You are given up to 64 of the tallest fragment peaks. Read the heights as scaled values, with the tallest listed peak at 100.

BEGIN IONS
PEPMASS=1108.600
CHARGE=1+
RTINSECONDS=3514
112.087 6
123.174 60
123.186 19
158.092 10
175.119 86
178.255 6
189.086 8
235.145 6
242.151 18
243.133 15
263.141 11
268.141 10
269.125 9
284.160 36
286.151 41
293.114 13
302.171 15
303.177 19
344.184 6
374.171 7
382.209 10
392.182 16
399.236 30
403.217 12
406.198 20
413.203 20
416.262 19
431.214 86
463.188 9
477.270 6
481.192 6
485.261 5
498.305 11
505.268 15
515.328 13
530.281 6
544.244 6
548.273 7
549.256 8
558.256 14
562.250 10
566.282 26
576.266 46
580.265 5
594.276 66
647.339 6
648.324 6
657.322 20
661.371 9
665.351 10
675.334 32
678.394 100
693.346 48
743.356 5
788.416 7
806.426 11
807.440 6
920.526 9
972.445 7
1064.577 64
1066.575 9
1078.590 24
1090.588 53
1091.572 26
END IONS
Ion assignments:
| m/z | ion |
|---|---|
| 175.119 | y1 |
| 303.177 | y2 |
| 416.262 | y3 |
| 515.328 | y4 |
| 678.394 | y5 |
| 807.440 | y6 |
| 920.526 | y7 |
| 189.086 | b2 |
| 302.171 | b3 |
| 431.214 | b4 |
| 594.276 | b5 |
| 693.346 | b6 |
| 806.426 | b7 |
| 498.305 | y4-NH3 |
| 661.371 | y5-NH3 |
| 413.203 | b4-H2O |
| 576.266 | b5-H2O |
| 675.334 | b6-H2O |
| 788.416 | b7-H2O |
| 403.217 | a4 |
| 566.282 | a5 |
| 665.351 | a6 |
| 1090.588 | prec-H2O |
| 1091.572 | prec-NH3 |
| 235.145 | int(YV-CO) |
| 242.151 | int(IQ) |
| 243.133 | int(IE) |
| 263.141 | int(YV) |
| 293.114 | int(EY) |
| 344.184 | int(TIE) |
| 374.171 | int(EYV-H2O) |
| 392.182 | int(EYV) |
| 406.198 | int(IEY) |
| 505.268 | int(IEYV) |
| 112.087 | immonium R-NH3 |
Interpretation: STIEYVIQR
Confidence: near certain
Alternatives: n/a
Modified residues: none | Formula: C49H81N13O16 | Matched intensity: 66% | Cleavages seen: 7 of 8 | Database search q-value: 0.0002 | Observed mass: 1107.593 Da

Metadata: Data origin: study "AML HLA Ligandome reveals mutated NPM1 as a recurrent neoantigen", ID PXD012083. Species sampled: Homo sapiens. Recorded for this sample: clinical group: acute myeloid leukemia; extract: HLA-bound peptides (immunoprecipitation). Keep in mind that nobody digested this sample with a protease before measuring it. Fragmentation method: HCD.